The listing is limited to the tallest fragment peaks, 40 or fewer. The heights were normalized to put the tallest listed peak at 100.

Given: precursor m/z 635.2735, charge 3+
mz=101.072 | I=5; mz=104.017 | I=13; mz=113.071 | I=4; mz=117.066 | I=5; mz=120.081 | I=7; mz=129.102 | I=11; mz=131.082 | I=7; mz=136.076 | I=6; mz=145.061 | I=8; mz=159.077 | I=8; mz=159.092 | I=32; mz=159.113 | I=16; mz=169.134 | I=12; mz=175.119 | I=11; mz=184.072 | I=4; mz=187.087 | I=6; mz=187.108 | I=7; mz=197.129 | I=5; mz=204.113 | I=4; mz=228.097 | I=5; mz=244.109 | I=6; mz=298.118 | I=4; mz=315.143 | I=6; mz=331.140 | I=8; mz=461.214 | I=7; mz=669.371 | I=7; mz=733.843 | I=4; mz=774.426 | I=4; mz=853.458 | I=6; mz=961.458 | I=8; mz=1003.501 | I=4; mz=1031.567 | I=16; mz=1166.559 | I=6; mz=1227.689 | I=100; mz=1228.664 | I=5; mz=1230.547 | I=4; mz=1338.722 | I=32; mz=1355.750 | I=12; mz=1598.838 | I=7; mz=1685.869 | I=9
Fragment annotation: 117.066: a2+; 136.076: immonium Y; 145.061: b2+; 159.092: immonium W; 175.119: y1+; 1003.501: y8-CH4SO+; 1166.559: y9-CH4SO+; 1230.547: y9+
Putative IDs:
1) SGNDNWYMLSM[Oxidation]EERR	0.30
2) SGNDNWYM[Oxidation]LSMEERR	0.25
Neutral mass: 1902.799 Da

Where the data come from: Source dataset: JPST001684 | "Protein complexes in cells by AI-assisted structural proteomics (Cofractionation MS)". organism=Bacillus subtilis subsp. subtilis str. 168. Enzyme: trypsin. The peptides were measured on Q Exactive.